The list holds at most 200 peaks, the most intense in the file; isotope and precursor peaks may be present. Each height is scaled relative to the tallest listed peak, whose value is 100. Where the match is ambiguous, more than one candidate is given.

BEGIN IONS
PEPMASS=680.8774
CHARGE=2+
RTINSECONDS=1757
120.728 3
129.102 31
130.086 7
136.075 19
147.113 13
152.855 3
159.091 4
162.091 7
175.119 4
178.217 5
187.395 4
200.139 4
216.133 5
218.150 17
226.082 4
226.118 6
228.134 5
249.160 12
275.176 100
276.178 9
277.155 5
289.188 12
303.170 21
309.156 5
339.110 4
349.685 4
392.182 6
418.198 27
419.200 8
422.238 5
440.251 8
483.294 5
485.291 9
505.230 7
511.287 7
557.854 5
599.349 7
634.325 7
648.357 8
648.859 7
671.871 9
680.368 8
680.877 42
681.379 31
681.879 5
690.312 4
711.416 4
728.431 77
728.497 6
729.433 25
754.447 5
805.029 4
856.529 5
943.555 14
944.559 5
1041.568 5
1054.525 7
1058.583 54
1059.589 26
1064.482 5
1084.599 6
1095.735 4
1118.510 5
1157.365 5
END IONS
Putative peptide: (+26.02)-YLDSKPQTLAAK, moderate
Precursor neutral mass: 1359.740 Da
Peak labels:
129.10	y1-H2O
130.09	y1-NH3
136.08	Imm-Y
147.11	y1
162.09	a1
200.14	y2-H2O
216.13	int SK
218.15	y2
226.12	int PQ
275.18	a2
276.18	a2 isotope
289.19	y3
303.17	b2
418.20	b3
419.20	b3 isotope
440.25	int PQTL
505.23	b4
511.29	int PQTLA
671.87	precursor-H2O++
680.88	precursor++
681.38	precursor++ isotope
681.88	precursor++ 2nd isotope
728.43	y7
729.43	y7 isotope
856.53	y8
943.56	y9
944.56	y9 isotope
1041.57	y10-NH3
1058.58	y10
1059.59	y10 isotope

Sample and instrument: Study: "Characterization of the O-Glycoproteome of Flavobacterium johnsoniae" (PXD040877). Organism(s): Flavobacterium johnsoniae UW101. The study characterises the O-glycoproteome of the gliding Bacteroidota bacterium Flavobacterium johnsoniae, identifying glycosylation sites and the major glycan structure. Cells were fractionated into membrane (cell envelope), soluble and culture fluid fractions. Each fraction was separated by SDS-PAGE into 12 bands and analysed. Sample conditions: strain: UW101; extract: SDS-PAGE gel bands, trypsin digest. Proteins were subjected to digestion with trypsin. Acquisition instrument: Orbitrap Fusion Lumos.